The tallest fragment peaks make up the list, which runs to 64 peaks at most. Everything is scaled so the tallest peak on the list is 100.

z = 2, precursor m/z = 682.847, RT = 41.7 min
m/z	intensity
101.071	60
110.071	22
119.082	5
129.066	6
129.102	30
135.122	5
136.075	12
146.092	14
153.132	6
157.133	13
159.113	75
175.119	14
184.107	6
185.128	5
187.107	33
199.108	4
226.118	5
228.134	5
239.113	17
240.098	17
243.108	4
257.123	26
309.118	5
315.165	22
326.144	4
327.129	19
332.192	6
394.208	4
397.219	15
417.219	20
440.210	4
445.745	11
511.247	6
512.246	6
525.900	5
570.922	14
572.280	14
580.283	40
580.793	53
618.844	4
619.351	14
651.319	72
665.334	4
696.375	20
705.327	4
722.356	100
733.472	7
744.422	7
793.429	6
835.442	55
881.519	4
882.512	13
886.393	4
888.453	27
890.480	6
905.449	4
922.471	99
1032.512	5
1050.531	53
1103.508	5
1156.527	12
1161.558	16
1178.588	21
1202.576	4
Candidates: {"SVQQSLAAYNQR": "99%"}
Mods: none
Share of listed intensity explained: 68%
Bond coverage: 9 of 11
Source protein: Programmed cell death 6-interacting protein (PDCD6IP, Q8WUM4)
Species: Homo sapiens
Observed mass: 1363.679 Da
Assignments:
101.071	60	imm Q
110.071	22	?
119.082	5	?
129.066	6	?
129.102	30	?
135.122	5	?
136.075	12	imm Y
146.092	14	?
153.132	6	?
157.133	13	internal LA-CO
159.113	75	a2
175.119	14	y1
184.107	6	?
185.128	5	internal LA
187.107	33	b2
199.108	4	?
226.118	5	?
228.134	5	internal VQ
239.113	17	?
240.098	17	?
243.108	4	internal NQ
257.123	26	internal QQ
309.118	5	?
315.165	22	b3
326.144	4	?
327.129	19	?
332.192	6	?
394.208	4	?
397.219	15	?
417.219	20	y3
440.210	4	?
445.745	11	?
511.247	6	?
512.246	6	b5-H2O
525.900	5	?
570.922	14	?
572.280	14	?
580.283	40	y4
580.793	53	y10-H2O++
618.844	4	?
619.351	14	?
651.319	72	y5
665.334	4	?
696.375	20	?
705.327	4	y6-NH3
722.356	100	y6
733.472	7	?
744.422	7	?
793.429	6	?
835.442	55	y7
881.519	4	?
882.512	13	?
886.393	4	?
888.453	27	?
890.480	6	?
905.449	4	y8-NH3
922.471	99	y8
1032.512	5	y9-H2O
1050.531	53	y9
1103.508	5	?
1156.527	12	?
1161.558	16	y10-NH3
1178.588	21	y10
1202.576	4	?

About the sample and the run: This sample is of Homo sapiens origin. Experimental condition: strain: HCA2-hTert; material: primary fibroblasts; genotype: ATG7 knockout; treatment: heavy SILAC labeling (13C6 Arg, 13C6 Lys); time: 2 days of labeling; medium: SILAC MEM with 15% dialyzed FBS; setting: confluent quiescent culture. Ions fragmented via HCD.